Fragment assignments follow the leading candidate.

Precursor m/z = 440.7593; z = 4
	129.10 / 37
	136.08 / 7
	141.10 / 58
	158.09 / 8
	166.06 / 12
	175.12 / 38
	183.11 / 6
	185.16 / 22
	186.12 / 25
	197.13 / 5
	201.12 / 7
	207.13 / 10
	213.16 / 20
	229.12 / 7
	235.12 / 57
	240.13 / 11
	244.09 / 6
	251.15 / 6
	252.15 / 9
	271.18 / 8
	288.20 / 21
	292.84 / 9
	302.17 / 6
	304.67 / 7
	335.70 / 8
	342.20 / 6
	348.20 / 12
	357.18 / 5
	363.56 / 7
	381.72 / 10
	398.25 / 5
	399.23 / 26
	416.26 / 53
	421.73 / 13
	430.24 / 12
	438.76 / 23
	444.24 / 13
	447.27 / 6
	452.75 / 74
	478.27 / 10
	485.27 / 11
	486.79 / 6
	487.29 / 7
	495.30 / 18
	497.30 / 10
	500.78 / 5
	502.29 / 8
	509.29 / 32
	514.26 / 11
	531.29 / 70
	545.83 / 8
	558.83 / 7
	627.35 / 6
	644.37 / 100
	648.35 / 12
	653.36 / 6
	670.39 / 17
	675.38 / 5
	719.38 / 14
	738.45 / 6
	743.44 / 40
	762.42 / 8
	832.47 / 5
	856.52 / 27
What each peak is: {"y1 +R": 175.12, "y2 +L": 288.20, "y3 +Q": 416.26, "y4 +D": 531.29, "y5 +L": 644.37, "y6 +V": 743.44, "y7 +L": 856.52, "y8^2+ +H": 497.30, "y9^2+ +P": 545.83, "b6": 670.39, "b6^2+": 335.70, "b8^2+ +PH": 452.75, "b8^3+": 302.17, "b9^2+ +L": 509.29, "b10^2+ +V": 558.83, "y1-NH3": 158.09, "y2-NH3": 271.18, "y3-H2O": 398.25, "y3-NH3": 399.23, "y4-NH3": 514.26, "y5-NH3": 627.35, "b2-NH3": 183.11, "b3-NH3": 240.13, "b6-NH3": 653.36, "b8-NH3^2+": 444.24, "b9-NH3^2+": 500.78, "internal LV-CO": 185.16, "internal LD-CO": 201.12, "internal PH-CO": 207.13, "internal LV": 213.16, "internal LD": 229.12, "internal PH": 235.12, "internal DQ": 244.09, "internal HL": 251.15, "internal PHL": 348.20, "internal LDQ": 357.18, "internal PHLV": 447.27, "internal PHLVLD": 675.38}
Candidates, best first:
1. KAGK(+57.02)LDPHLVLDQLR	outside chance, 35%
2. (+57.02)-KAGKLDPHLVLDQLR	outside chance, 25%
3. KAGKLD(+57.02)PHLVLDQLR	outside chance, 10%
4. K(+57.02)AGKLDPHLVLDQLR	outside chance, 10%
5. none of these	outside chance, 20%
Source protein: Myosin-9 (MYH9, P35579)
Location: 679-693
Species: Homo sapiens
Measured neutral mass: 1759.008 Da

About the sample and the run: In terms of species, the sample is from Homo sapiens. Recorded for this sample: material: cell-derived xenograft tumor; extract: HA-agarose immunoprecipitate, tryptic digest. Protein cleavage by trypsin. The instrument was Q Exactive HF, and the fragmentation method was HCD.